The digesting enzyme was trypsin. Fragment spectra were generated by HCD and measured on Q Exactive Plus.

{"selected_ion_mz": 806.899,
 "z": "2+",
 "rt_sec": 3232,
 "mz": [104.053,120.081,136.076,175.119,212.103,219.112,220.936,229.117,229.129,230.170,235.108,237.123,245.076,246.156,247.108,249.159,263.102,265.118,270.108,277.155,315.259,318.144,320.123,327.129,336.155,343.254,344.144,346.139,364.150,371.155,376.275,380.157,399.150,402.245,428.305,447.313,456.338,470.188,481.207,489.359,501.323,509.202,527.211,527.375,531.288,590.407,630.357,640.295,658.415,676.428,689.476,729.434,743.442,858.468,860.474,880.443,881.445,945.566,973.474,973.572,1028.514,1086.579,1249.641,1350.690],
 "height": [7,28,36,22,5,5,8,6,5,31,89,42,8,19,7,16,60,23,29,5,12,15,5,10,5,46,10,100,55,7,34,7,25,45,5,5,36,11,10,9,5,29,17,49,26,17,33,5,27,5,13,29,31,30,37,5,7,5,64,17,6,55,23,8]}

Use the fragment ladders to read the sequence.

Precursor m/z = 806.899, charge = 2+, neutral mass = 1611.783 Da.

y series, C-terminal end first, starting from the mass of water plus a proton (19.018):
y1 175.119: +156.101 = R
y2 246.156: +71.037 = A
y 402.245: +156.089 = a gap that fits R, or G + V (order open)
y 531.288: +129.043 = E
y 630.357: +99.069 = V
y 743.442: +113.085 = L/I
y 858.468: +115.026 = D
y 1086.579: +228.111 = a gap that fits D + L/I, or E + V, or M + P (order open)
y 1249.641: +163.062 = Y
y 1350.690: +101.049 = T
From the last y ion to the whole peptide (MH+): 262.10 = a gap that fits D + F, or M + M (order open)

b ions read from the N-terminal end; the starting point is a proton (1.007):
b2 263.102: +262.095 = a gap that fits D + F, or M + M (order open)
b3 364.150: +101.048 = T
b4 527.211: +163.061 = Y
b5 640.295: +113.084 = L/I

From b 640.295, y 858.468 and the neutral mass: 115.04 = D

These singly charged ions give only part of the sequence: (262.095 Da)TYLDDLVE(156.089 Da)AR. L stands for leucine or isoleucine, which have the same mass.

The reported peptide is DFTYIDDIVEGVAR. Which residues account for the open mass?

Gap 262.095 -> DF (262.095)
Gap 156.089 -> GV (156.090)
Calculated mass 1611.778 Da; observed 1611.783 Da.

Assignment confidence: 99%
Peaks accounted for: 175.119 = y1 | 246.156 = y2 | 402.245 = y4 | 531.288 = y5 | 630.357 = y6 | 743.442 = y7 | 858.468 = y8 | 1086.579 = y10 | 1249.641 = y11 | 1350.690 = y12 | 263.102 = b2 | 364.150 = b3 | 527.211 = b4 | 640.295 = b5 | 229.129 = y2-NH3 | 346.139 = b3-H2O | 509.202 = b4-H2O | 235.108 = a2 | 336.155 = a3 | 229.117 = internal-ID | 237.123 = internal-TY-CO | 247.108 = internal-TY-H2O | 249.159 = internal-YI-CO | 265.118 = internal-TY | 277.155 = internal-YI | 344.144 = internal-IDD | 120.081 = imm. F | 136.076 = imm. Y